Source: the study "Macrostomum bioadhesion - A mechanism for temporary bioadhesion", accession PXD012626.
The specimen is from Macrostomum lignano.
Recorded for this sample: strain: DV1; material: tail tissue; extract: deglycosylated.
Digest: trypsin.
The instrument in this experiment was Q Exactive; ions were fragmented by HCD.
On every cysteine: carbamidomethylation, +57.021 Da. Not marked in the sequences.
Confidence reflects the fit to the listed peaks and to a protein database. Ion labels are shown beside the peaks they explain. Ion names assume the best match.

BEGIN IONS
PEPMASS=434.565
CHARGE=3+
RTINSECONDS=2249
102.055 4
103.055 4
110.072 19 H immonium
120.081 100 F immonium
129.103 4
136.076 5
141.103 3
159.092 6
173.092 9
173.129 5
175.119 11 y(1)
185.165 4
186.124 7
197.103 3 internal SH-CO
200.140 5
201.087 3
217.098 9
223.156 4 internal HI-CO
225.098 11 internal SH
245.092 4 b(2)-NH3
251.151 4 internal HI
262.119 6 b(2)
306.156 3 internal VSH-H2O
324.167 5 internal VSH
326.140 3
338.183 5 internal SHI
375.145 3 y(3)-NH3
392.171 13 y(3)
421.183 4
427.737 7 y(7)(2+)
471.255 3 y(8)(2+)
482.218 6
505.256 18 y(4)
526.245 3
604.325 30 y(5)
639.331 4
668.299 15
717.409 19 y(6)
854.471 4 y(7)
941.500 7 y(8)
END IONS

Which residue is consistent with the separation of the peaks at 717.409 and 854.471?
Taking the difference yields 137.062, in agreement with histidine (H), residue mass 137.059.

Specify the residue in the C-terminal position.
Arginine (R).

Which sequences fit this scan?
FNVSHIVIGCR (confident, 99%)

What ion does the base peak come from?
m/z 120.081, ion F immonium, the immonium ion of phenylalanine.